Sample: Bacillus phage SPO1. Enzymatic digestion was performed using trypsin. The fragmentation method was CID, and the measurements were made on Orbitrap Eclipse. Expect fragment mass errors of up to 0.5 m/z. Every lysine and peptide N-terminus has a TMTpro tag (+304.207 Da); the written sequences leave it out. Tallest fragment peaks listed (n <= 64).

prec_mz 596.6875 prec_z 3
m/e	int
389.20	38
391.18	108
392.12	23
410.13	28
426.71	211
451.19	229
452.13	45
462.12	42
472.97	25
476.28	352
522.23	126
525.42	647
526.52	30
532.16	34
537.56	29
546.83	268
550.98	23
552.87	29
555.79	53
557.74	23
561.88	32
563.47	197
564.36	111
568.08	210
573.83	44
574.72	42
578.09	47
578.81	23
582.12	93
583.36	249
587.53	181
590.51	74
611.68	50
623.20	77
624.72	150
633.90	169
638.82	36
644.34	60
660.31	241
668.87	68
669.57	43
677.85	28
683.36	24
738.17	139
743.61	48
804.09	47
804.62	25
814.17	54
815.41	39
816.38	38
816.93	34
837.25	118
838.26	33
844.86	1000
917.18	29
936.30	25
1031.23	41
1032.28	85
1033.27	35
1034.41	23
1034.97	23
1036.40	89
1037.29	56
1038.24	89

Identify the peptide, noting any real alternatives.
EPIHAVVDTAK [0.99]

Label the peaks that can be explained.
525.42 = b7^2, 476.28 = b6^2, 583.36 = b8^2, 660.31 = b10-H2O^2, 451.19 = y1, 426.71 = b5^2, 633.90 = b9^2, 624.72 = b9-H2O^2, 738.17 = y4, 522.23 = y2, 837.25 = y5, 391.18 = b4^2, 623.20 = y3, 644.34 = b3, 452.13 = y1 13C, 838.26 = y5 13C, 677.85 = y10^2, 936.30 = y6